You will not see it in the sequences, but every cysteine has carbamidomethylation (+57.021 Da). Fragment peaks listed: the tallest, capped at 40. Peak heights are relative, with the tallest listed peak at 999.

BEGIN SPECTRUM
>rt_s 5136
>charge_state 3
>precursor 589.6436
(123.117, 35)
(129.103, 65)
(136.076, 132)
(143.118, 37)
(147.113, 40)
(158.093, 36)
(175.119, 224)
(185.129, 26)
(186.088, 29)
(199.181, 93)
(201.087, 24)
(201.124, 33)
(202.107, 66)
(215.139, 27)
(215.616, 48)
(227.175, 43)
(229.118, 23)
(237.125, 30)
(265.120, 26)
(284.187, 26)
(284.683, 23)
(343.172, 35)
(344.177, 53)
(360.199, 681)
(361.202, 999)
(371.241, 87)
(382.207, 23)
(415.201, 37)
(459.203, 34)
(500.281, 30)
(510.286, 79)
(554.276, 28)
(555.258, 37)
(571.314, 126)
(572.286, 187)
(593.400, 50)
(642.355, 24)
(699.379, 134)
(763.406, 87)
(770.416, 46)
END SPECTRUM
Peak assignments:
y1	175.12
y3	371.24
y4	500.28
y5	571.31
y6	642.36
y7	699.38
y8	770.42
b2	227.18
y1-NH3	158.09
a2	199.18
imm(Y)	136.08
Ranking: {"LILTYFDMAGAAEPVR": "very high"}
Modifications: none; Chemical formula: C81H127N19O23S; Calculated monoisotopic mass: 1765.9073 Da; Mass error: +0.9 ppm; Source protein: Glutathione S-transferase (GST, D8LM54); Position in protein: 5-20; Residues whose order the peaks leave open: L3-M8, P14-V15

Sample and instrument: Material from Ectocarpus siliculosus was analysed. Experimental condition: strain: Ec32; material: histones from isolated nuclei; extract: acid-extracted histones, SDS-PAGE gel band, protease digest. Proteins were digested with trypsin. Acquisition details: instrument Q Exactive HF-X, fragmentation HCD.